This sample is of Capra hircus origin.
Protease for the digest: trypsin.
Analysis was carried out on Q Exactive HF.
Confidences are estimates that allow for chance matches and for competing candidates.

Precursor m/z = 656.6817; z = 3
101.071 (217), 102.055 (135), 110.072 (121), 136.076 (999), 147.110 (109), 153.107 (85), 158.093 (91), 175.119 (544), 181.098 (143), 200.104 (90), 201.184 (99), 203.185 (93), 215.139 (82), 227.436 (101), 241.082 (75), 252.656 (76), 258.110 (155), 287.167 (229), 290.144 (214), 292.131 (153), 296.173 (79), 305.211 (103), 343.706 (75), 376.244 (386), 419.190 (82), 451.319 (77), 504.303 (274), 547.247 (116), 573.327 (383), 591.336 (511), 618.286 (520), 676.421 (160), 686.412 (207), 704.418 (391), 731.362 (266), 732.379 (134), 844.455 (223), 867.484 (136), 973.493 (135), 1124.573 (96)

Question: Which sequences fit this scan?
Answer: {"[iTRAQ8plex]-AQSLYQELLAQEDR": "almost certain"}

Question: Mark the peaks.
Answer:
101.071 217 immonium Q
102.055 135 immonium E
110.072 121 n/a
136.076 999 immonium Y
147.110 109 n/a
153.107 85 n/a
158.093 91 y1-NH3
175.119 544 y1
181.098 143 n/a
200.104 90 internal AQ
201.184 99 n/a
203.185 93 n/a
215.139 82 n/a
227.436 101 n/a
241.082 75 n/a
252.656 76 n/a
258.110 155 internal QE
287.167 229 n/a
290.144 214 y2
292.131 153 n/a
296.173 79 n/a
305.211 103 intact tag
343.706 75 n/a
376.244 386 b1
419.190 82 y3
451.319 77 n/a
504.303 274 b2
547.247 116 y4
573.327 383 b3-H2O
591.336 511 b3
618.286 520 y5
676.421 160 n/a
686.412 207 b4-H2O
704.418 391 b4
731.362 266 y6
732.379 134 n/a
844.455 223 y7
867.484 136 b5
973.493 135 y8
1124.573 96 b7